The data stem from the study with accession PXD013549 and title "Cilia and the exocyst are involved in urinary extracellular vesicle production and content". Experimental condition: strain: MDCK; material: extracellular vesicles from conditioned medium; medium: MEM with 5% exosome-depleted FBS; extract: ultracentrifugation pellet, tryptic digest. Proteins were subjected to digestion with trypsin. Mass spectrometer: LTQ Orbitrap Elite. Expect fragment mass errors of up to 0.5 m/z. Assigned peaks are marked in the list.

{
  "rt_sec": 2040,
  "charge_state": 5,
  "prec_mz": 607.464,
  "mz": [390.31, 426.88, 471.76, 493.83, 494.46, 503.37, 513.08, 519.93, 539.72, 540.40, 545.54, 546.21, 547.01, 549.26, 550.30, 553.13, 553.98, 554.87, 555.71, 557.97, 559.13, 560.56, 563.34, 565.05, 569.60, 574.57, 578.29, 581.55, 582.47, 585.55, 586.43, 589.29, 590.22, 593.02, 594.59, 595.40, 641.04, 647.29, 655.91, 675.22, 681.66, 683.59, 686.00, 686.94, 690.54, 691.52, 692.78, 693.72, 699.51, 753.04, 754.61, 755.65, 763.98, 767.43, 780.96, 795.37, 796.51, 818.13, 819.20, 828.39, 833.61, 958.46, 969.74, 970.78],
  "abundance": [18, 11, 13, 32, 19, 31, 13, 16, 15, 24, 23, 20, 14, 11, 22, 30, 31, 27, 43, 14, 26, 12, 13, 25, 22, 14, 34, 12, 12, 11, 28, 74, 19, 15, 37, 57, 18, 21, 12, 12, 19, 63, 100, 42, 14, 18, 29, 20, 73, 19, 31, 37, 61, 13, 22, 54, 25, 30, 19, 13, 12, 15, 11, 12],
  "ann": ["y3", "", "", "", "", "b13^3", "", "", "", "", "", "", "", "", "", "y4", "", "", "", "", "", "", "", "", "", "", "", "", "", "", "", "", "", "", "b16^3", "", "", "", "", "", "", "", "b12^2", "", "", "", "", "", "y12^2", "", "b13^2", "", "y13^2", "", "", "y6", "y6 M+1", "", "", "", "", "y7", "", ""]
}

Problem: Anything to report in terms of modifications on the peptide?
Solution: Yes, it bears carbamidomethylation on C1 and carbamidomethylation on C4.

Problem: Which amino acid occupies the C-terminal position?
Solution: R, that is, arginine.

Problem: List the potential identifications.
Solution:
- C(cam)DNC(cam)RRPGAEPGHEGSTGHYNQYSQR [99%]